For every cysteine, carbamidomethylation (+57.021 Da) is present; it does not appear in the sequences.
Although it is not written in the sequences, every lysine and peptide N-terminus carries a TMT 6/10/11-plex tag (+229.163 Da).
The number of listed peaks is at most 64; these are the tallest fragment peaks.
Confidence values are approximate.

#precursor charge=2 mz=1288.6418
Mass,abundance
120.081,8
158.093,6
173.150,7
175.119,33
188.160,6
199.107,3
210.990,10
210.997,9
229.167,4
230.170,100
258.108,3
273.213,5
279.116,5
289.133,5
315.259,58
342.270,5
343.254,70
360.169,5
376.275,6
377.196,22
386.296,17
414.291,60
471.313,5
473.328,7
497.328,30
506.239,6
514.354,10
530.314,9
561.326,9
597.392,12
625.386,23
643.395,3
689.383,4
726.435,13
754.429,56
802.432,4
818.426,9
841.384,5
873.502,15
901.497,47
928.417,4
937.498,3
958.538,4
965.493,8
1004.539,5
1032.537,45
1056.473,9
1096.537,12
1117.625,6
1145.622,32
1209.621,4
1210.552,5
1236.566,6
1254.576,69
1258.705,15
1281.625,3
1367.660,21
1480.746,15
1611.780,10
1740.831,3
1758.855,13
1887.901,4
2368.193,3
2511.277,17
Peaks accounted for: [(175.119, "y1"), (377.196, "y3"), (506.239, "y4"), (841.384, "y7"), (928.417, "y8"), (1056.473, "y10"), (1254.576, "y12"), (1367.660, "y13"), (1480.746, "y14"), (1611.780, "y15"), (1758.855, "y16"), (1887.901, "y17"), (343.254, "b1"), (414.291, "b2"), (561.326, "b3"), (689.383, "b4"), (818.426, "b5"), (965.493, "b6"), (1096.537, "b7"), (1209.621, "b8"), (158.093, "y1-17"), (289.133, "y2-17"), (360.169, "y3-17"), (1236.566, "y12-18"), (1740.831, "y16-18"), (497.328, "b3-64"), (625.386, "b4-64"), (754.429, "b5-64"), (901.497, "b6-64"), (1032.537, "b7-64"), (1145.622, "b8-64"), (1258.705, "b9-64"), (315.259, "a1"), (386.296, "a2"), (937.498, "a6"), (199.107, "PT internal"), (258.108, "QE internal"), (279.116, "FM internal"), (120.081, "imm F"), (230.170, "intact tag")]
Likeliest peptide: LAM[+15.9949]QEFMILPTGASSFTEAMR (confident)
Mods: oxidation on M3; Molecular formula: C110[13C]4H183N26[15N]O34S3; Calculated monoisotopic mass: 2575.2687 Da; Precursor error: +0.1 ppm; Matched intensity: 83%; Bonds covered: 15 of 20; Neutral mass: 2575.269 Da

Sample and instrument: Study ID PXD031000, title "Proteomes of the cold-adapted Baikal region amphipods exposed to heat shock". Digested with trypsin. Instrument: Q Exactive. Processing: isotope clusters collapsed and converted to charge 1; other peaks left as measured.